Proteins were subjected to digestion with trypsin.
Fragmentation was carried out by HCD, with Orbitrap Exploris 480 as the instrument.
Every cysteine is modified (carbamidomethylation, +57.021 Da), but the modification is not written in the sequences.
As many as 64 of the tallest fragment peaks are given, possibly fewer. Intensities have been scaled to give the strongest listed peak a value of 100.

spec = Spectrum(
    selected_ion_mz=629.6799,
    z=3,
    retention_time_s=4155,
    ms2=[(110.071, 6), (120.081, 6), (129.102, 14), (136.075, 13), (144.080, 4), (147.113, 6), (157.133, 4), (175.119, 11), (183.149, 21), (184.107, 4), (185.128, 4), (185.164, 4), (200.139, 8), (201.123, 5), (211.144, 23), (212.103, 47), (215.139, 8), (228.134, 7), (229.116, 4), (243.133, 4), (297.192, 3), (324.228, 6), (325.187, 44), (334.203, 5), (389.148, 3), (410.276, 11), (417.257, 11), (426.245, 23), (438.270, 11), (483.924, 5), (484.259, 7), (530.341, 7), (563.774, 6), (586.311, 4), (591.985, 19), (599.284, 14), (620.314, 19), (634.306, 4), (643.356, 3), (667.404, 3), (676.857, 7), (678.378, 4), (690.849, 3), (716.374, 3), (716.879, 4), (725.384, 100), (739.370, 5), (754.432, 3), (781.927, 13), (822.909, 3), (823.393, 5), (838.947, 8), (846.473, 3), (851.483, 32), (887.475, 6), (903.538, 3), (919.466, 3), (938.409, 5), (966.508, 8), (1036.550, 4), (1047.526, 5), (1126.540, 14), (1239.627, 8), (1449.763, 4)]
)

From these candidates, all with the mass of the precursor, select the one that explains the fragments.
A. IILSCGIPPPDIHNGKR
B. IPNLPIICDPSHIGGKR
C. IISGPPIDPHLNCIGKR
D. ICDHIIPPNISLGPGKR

Choice B, IPNLPIICDPSHIGGKR.

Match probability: 99%
Ions assigned:
| m/z | ion |
|---|---|
| 110.07 | immonium H |
| 175.12 | y1 |
| 183.15 | a2 |
| 184.11 | PN-CO internal |
| 200.14 | NL-CO internal |
| 211.14 | b2 |
| 212.10 | PN internal |
| 228.13 | NL internal |
| 297.19 | a3 |
| 324.23 | LPI internal |
| 325.19 | b3 |
| 334.20 | y6^2 |
| 389.15 | ICD internal |
| 410.28 | a4 |
| 417.26 | y4 |
| 426.25 | y8^2 |
| 438.27 | b4 |
| 484.26 | PIIC internal |
| 530.34 | y5 |
| 563.77 | y10^2 |
| 591.99 | y16^3 |
| 599.28 | PIICD internal |
| 620.31 | y11^2 |
| 667.40 | y6 |
| 676.86 | y12^2 |
| 716.37 | y13-H2O^2 |
| 716.88 | y13-H2O^2 iso1 |
| 725.38 | y13^2 |
| 754.43 | y7 |
| 781.93 | y14^2 |
| 838.95 | y15^2 |
| 851.48 | y8 |
| 887.48 | y16^2 |
| 966.51 | y9 |
| 1036.55 | b9 |
| 1126.54 | y10 |
| 1239.63 | y11 |
| 1449.76 | y13 |